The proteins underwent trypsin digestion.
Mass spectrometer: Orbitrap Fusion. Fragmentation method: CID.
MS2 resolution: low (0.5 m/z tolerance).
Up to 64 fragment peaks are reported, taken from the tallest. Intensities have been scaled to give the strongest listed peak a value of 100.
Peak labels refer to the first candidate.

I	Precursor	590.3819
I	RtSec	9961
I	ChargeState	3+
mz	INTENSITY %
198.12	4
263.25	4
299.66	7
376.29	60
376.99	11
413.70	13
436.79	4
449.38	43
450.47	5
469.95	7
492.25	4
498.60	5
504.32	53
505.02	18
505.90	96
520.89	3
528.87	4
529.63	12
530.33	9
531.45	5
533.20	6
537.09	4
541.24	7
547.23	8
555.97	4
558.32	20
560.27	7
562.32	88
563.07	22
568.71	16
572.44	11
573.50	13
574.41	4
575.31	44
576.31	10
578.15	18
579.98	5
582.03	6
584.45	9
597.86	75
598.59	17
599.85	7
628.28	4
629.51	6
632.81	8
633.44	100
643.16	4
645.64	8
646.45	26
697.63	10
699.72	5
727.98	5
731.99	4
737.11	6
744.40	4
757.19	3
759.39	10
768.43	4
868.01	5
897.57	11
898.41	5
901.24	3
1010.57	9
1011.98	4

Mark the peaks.
m/z 376.29: y(1)
m/z 504.32: y(2)
m/z 575.31: y(3)
m/z 646.45: y(4)
m/z 759.39: y(5)
m/z 436.79: y(6)++
m/z 528.87: y(8)++
m/z 413.70: b(6)++
m/z 897.57: b(7)
m/z 449.38: b(7)++
m/z 1010.57: b(8)
m/z 505.90: b(8)++
m/z 562.32: b(9)++
m/z 597.86: b(10)++
m/z 633.44: b(11)++
m/z 697.63: b(12)++
m/z 558.32: y(3)-NH3
m/z 576.31: y(3) isotope
m/z 898.41: b(7) isotope

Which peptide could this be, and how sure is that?
[TMT6plex]-LLEGALALLAAQK[TMT6plex] 0.99

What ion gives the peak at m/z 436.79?
For m/z 436.79, the assignment is y(6)++: the last 6 residues (LLAAQK), charge 2+.

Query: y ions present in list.
y1, y2, y3, y4, y5, y6 and y8.

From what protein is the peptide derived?
Uncharacterized protein (PAPYR_1637, A0ABQ8US25), residues 207 to 219.